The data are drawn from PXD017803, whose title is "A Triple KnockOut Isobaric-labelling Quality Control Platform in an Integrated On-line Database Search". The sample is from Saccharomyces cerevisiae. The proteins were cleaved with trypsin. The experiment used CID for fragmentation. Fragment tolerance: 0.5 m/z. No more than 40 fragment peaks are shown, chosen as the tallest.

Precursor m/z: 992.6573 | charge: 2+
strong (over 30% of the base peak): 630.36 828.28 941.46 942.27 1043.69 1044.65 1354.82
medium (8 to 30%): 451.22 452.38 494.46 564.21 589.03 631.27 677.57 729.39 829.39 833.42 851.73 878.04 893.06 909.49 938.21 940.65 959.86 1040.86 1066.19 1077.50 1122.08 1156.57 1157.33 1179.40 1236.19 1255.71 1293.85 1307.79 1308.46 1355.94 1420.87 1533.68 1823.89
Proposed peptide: [iTRAQ8plex]-PLDVVIPIGVLIK[iTRAQ8plex]
Probability: 0.99
Also possible: none
Elemental formula: C81[13C]14H166N20[15N]2O22
Calculated monoisotopic mass: 1983.2957 Da
Mass error: +2.2 ppm
Explained intensity: 74%
Bond coverage: 8 of 12
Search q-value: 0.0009
From protein: 6,7-dimethyl-8-ribityllumazine synthase (RIB4, P50861)
Taxon: Saccharomyces cerevisiae
Observed mass: 1983.300 Da
Marked peaks: 451.22 y1; 564.21 y2; 677.57 y3; 833.42 y5; 1043.69 y7; 1156.57 y8; 1255.71 y9; 1354.82 y10; 630.36 b3; 729.39 b4; 828.28 b5; 941.46 b6; 1307.79 b10; 1420.87 b11; 1533.68 b12; 631.27 b3 13C; 829.39 b5 13C; 942.27 b6 13C; 1044.65 y7 13C; 1355.94 y10 13C